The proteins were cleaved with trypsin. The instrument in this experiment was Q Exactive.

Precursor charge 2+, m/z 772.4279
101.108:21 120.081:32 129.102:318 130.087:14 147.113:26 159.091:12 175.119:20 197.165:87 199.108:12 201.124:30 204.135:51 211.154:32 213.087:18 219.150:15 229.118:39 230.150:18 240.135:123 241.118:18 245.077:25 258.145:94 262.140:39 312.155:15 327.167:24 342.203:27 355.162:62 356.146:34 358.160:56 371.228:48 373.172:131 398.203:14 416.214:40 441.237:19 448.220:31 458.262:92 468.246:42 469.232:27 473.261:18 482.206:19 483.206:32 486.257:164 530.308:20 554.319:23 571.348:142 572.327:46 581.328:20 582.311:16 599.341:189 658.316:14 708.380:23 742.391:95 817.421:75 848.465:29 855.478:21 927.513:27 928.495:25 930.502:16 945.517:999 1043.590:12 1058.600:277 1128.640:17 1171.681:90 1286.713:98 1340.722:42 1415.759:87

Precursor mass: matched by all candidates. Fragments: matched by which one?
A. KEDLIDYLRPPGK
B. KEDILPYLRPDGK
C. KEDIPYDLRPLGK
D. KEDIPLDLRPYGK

The answer is B, KEDILPYLRPDGK.

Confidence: 99%
Annotation:
- 101.108: a(1)
- 129.102: y(1)-H2O
- 130.087: y(1)-NH3
- 147.113: y(1)
- 201.124: internal-DI-CO
- 204.135: y(2)
- 213.087: internal-PD
- 229.118: internal-DI
- 230.150: a(2)
- 240.135: b(2)-H2O
- 241.118: b(2)-NH3
- 245.077: internal-ED
- 258.145: b(2)
- 342.203: internal-DIL
- 355.162: b(3)-H2O
- 356.146: b(3)-NH3
- 358.160: internal-EDI
- 373.172: b(3)
- 398.203: y(4)-H2O
- 416.214: y(4)
- 458.262: a(4)
- 468.246: b(4)-H2O
- 469.232: b(4)-NH3
- 473.261: y(8) 2+
- 486.257: b(4)
- 530.308: internal-PYLR
- 571.348: a(5)
- 581.328: b(5)-H2O
- 582.311: b(5)-NH3
- 599.341: b(5)
- 708.380: y(12) 2+
- 742.391: internal-PYLRPD
- 848.465: y(7)
- 927.513: y(8)-H2O
- 928.495: y(8)-NH3
- 945.517: y(8)
- 1058.600: y(9)
- 1128.640: b(9)
- 1171.681: y(10)
- 1286.713: y(11)
- 1340.722: b(11)
- 1415.759: y(12)